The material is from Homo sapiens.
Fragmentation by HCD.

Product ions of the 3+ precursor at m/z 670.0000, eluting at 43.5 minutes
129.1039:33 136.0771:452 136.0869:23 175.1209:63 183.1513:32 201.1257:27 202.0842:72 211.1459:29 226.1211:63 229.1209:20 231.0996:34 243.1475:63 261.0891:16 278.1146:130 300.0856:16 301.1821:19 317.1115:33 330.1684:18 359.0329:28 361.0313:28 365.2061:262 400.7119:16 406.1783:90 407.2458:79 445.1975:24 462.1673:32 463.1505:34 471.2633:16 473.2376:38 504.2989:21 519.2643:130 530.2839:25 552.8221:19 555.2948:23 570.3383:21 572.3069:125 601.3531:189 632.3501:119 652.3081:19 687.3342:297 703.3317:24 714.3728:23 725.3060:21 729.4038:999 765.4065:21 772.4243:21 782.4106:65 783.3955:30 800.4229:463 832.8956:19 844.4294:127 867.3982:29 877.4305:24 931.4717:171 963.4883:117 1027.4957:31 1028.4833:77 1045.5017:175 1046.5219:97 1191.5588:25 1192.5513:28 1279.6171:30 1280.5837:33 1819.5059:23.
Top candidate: NKTEVDIYNSDPLIC(cam)RA
Chance of being right: 90%
Could also be: -
Modified residues: carbamidomethylation on C15
Molecular formula: C85H138N24O30S
Calculated monoisotopic mass: 2006.9731 Da
Error: +2.5 ppm
From protein: Monoglyceride lipase (MGLL, Q99685)
Organism: Homo sapiens
Measured neutral mass: 2006.978 Da
Order taken from the database: N1-K2, I14-A17
Labelled peaks: 519.2643 -> y4 | 632.3501 -> y5 | 729.4038 -> y6 | 365.2061 -> y6(2+) | 844.4294 -> y7 | 931.4717 -> y8 | 1045.5017 -> y9 | 832.8956 -> y14(2+) | 243.1475 -> b2 | 473.2376 -> b4 | 572.3069 -> b5 | 687.3342 -> b6 | 800.4229 -> b7 | 400.7119 -> b7(2+) | 963.4883 -> b8 | 1027.4957 -> y9-H2O | 1028.4833 -> y9-NH3 | 1191.5588 -> y10-NH3 | 226.1211 -> b2-NH3 | 782.4106 -> b7-H2O | 783.3955 -> b7-NH3 | 772.4243 -> a7 | 183.1513 -> int PL-CO | 201.1257 -> int EV-CO | 202.0842 -> int NS | 211.1459 -> int PL | 229.1209 -> int EV | 231.0996 -> int TE | 278.1146 -> int YN | 317.1115 -> int NSD | 330.1684 -> int TEV | 136.0771 -> Imm-Y